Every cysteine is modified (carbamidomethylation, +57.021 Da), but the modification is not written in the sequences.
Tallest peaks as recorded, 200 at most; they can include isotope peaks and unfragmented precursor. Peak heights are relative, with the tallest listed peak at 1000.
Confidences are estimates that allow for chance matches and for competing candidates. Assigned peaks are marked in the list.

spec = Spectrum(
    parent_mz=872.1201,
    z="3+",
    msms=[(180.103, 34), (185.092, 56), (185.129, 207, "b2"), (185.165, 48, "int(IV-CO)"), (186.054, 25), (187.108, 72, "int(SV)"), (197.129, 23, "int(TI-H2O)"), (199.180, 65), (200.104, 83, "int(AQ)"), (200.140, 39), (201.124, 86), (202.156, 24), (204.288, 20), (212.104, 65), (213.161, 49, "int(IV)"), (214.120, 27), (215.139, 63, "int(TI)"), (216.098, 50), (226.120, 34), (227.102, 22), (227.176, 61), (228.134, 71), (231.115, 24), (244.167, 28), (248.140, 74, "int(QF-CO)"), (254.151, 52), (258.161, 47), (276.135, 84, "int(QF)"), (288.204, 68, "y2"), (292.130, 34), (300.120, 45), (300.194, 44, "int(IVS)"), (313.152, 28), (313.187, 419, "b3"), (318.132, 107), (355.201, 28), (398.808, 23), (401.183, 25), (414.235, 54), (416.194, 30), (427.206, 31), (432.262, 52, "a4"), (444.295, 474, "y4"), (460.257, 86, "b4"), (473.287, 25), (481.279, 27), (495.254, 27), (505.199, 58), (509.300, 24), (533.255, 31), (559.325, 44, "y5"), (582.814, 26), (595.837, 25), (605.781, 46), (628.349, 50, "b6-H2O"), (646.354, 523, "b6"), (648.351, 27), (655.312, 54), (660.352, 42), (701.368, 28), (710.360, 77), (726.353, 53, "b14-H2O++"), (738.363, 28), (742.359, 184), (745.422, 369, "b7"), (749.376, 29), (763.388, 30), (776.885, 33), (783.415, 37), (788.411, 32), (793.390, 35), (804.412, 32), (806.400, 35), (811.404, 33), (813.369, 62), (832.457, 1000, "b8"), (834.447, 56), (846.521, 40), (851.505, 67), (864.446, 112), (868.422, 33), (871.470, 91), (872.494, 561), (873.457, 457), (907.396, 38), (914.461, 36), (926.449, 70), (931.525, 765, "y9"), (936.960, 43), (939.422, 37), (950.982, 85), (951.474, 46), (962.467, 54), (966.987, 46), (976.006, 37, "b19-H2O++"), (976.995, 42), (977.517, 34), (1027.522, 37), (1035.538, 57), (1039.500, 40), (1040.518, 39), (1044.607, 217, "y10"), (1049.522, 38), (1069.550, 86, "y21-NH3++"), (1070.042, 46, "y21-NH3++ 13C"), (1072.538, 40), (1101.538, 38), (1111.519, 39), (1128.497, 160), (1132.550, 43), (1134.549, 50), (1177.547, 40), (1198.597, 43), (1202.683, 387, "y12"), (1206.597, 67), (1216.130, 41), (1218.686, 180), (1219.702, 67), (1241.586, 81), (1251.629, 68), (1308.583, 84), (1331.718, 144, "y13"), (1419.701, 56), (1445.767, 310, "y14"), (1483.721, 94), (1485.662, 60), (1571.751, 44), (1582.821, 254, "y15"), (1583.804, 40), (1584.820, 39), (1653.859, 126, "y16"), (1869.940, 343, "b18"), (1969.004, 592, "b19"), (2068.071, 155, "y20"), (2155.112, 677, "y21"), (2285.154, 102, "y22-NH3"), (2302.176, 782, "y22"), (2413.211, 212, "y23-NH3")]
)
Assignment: IAQFSVVSEAHNEGTIVSVSDGVIR
Chance of being right: 99%
Alternative assignments: none found
Mods: none; Molecular formula: C113H184N32O39; Theoretical neutral mass: 2613.3398 Da; Error: -0.5 ppm; Cleavages seen: 19 of 24; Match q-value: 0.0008; Protein: ATP synthase subunit alpha (atpA, A0A0A5MJ03); Order not shown by the fragments: I1-A2, G14-T15, V17-S18, G22-V23, I24-R25

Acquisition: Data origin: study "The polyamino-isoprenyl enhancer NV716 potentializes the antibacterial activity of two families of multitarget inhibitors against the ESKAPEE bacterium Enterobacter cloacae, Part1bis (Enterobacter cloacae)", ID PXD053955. Sample species: Enterobacter cloacae. The sample: strain: ATCC 23355; material: cell lysate; extract: streptavidin enrichment of click-labelled proteins. Cleavage enzyme: trypsin. Acquired on Q Exactive Plus. Fragment peaks have been charge-reduced to 1+ wherever their charge could be determined.